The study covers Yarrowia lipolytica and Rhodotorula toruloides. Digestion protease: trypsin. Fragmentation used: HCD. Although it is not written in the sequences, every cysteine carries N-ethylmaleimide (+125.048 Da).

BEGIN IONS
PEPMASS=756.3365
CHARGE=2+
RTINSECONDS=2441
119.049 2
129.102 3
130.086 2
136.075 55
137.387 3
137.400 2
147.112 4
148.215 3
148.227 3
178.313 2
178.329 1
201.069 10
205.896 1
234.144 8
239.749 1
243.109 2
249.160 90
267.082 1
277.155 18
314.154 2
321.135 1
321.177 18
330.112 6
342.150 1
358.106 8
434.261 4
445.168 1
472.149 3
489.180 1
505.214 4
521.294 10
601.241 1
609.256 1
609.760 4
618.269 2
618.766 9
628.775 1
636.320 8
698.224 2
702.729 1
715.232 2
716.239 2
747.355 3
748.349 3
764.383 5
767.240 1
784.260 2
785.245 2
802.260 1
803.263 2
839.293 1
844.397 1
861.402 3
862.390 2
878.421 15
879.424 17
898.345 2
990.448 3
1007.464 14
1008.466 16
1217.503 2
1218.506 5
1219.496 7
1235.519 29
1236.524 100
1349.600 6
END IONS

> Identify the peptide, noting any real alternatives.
{"YICENQDSISSK": 0.99}

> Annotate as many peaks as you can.
129.102 y1-H2O; 130.086 y1-NH3; 136.075 imm(Y); 147.112 y1; 234.144 y2; 243.109 int. NQ; 249.160 a2; 277.155 b2; 314.154 int. IC-CO; 321.177 y3; 330.112 int. CE-CO; 342.150 int. IC; 358.106 int. CE; 434.261 y4; 445.168 int. NQDS; 472.149 int. CEN; 505.214 b3; 521.294 y5; 609.256 y10-H2O^2+; 618.269 y10^2+; 636.320 y6; 747.355 y7-NH3; 764.383 y7; 861.402 y8-NH3; 878.421 y8; 990.448 y9-NH3; 1007.464 y9; 1008.466 y9 isotope; 1217.503 y10-H2O; 1218.506 y10-NH3; 1235.519 y10

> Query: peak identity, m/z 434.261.
m/z 434.261 is y4: the last 4 residues (ISSK), charge 1+.

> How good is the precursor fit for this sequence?
The m/z should be 756.3378 in theory, so the error is -1.7 ppm.

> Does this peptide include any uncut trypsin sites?
No site was missed.

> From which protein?
Albumin (ALB, P02768, Homo sapiens), residues 287 to 298.